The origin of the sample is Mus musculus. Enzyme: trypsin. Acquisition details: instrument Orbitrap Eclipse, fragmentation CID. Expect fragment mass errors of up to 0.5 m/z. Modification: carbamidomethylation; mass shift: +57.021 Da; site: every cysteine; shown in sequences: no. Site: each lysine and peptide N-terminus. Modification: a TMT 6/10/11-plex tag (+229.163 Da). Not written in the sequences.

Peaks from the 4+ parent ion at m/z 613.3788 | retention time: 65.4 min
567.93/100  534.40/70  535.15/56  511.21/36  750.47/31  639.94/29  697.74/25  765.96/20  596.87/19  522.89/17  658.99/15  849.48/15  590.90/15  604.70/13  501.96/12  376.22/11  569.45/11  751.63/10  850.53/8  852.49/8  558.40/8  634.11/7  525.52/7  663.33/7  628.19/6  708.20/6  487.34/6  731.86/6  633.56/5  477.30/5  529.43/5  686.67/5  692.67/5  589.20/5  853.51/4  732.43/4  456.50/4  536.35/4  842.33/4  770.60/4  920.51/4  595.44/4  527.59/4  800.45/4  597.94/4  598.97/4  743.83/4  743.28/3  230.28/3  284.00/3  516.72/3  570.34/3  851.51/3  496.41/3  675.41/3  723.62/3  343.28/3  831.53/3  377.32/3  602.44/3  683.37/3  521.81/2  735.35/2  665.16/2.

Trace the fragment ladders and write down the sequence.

With a charge of 4+, the precursor at m/z 613.3788 amounts to 2449.486 Da as a neutral molecule.

y series, C-terminal end first, starting from the mass of water plus a proton (19.018):
y1 376.22: +357.20 = K(+229.16)
y2 477.30: +101.08 = T
y3 534.40: +57.10 = G
y4 663.33: +128.93 = E
y5 750.47: +87.14 = S
y6 849.48: +99.01 = V
y7 920.51: +71.03 = A
Subtract the last y ion from the whole peptide (MH+): 1529.98 = an open gap

The b series is read from the N-terminus and starts from a proton (1.007):
b1 343.28: +342.27 = L/I with the terminal +229.16
b3 569.45: +226.17 = tentatively E + P, or L/I + L/I, order unknown
b5 723.62: +154.17 = tentatively G + P, order unknown
b6 852.49: +128.87 = E

Between the cleavages of b 852.49 and y 920.51, by the precursor mass: 678.50 = an open gap

So far the sequence reads L<gap 226.17><gap 154.17>E<gap 678.50>AVSEGTK, with masses in place of the unread parts. Mass does not tell L from I, so L stands for either.

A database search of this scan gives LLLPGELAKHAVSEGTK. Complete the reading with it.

- LL: calculated 226.168, observed 226.17
- PG: calculated 154.074, observed 154.17
- LAK(+229.16)H: calculated 678.438, observed 678.50
The peptide's calculated mass is 2449.488 Da.

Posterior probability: 99%
Marked peaks: 343.28 b(1); 376.22 y(1); 377.32 y(1) M+1; 477.30 y(2); 511.21 b(10)+++; 529.43 y(8)++; 534.40 y(3); 535.15 b(11)+++; 567.93 b(12)+++; 569.45 b(3); 570.34 b(3) M+1; 596.87 b(13)+++; 639.94 b(14)+++; 658.99 b(15)+++; 663.33 y(4); 697.74 b(9)++ or y(16)-H2O+++; 723.62 b(5); 732.43 y(5)-H2O; 750.47 y(5); 751.63 y(5) M+1; 765.96 b(10)++; 849.48 y(6); 850.53 y(6) M+1; 852.49 b(6); 853.51 b(6) M+1; 920.51 y(7)